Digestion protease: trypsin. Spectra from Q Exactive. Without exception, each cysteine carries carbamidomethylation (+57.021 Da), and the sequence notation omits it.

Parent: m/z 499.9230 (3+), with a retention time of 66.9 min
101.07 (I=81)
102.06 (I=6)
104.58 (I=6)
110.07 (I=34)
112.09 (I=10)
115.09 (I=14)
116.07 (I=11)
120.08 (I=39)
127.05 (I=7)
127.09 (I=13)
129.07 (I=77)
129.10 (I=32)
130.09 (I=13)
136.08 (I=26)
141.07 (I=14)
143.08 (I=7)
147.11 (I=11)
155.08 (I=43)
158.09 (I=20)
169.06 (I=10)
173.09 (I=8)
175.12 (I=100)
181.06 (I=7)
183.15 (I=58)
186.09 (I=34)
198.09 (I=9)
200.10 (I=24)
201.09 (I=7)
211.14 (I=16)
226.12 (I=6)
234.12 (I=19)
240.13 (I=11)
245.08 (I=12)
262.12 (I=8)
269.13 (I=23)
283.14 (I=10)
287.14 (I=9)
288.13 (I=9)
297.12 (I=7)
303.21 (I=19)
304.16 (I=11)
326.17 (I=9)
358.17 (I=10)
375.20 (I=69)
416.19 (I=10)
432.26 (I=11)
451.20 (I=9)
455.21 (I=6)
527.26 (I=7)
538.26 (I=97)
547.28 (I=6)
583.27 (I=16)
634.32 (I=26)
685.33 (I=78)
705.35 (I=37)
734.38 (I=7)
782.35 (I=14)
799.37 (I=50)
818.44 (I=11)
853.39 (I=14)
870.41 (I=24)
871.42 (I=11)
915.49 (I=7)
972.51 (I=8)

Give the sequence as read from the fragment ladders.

The precursor appears at m/z 499.9230 with charge 3+; its neutral mass is 1496.747 Da.

y ladder, read from the C-terminal end, beginning with water plus a proton (19.018):
y1 175.12: +156.10 = R
y2 303.21: +128.09 = K
y3 432.26: +129.05 = E
y4 547.28: +115.02 = D
y5 634.32: +87.04 = S
y6 705.35: +71.03 = A
y7 818.44: +113.09 = L/I
y8 915.49: +97.05 = P
y9 972.51: +57.02 = G
Gap from the last y ion to MH+: 525.24 = a stretch of undetermined residues

b fragments, read from the N-terminus, starting with one proton (1.007):
b2 211.14: +210.13 = maybe L/I + P; order not shown
b3 326.17: +115.03 = D
b4 455.21: +129.04 = E
b? 583.27: +128.06 = maybe Q, or A + G; order not shown

The complement of y 972.51 lies 71.04 from b 455.21: A

Together the steps give <210.13>DEAGPLASDEKR, with each open stretch written as its mass. I and L are not distinguished.

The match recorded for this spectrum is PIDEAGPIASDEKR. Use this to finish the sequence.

PI weighs 210.137, for the gap of 210.13.
Calculated mass 1496.747 Da; observed 1496.747 Da.

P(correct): 99%
Ions assigned: 175.12 [y1], 303.21 [y2], 432.26 [y3], 547.28 [y4], 634.32 [y5], 705.35 [y6], 818.44 [y7], 915.49 [y8], 972.51 [y9], 211.14 [b2], 326.17 [b3], 455.21 [b4], 583.27 [b6], 158.09 [y1-NH3], 183.15 [a2], 226.12 [internal AGP], 102.06 [E immonium], 112.09 [R-NH3 immonium]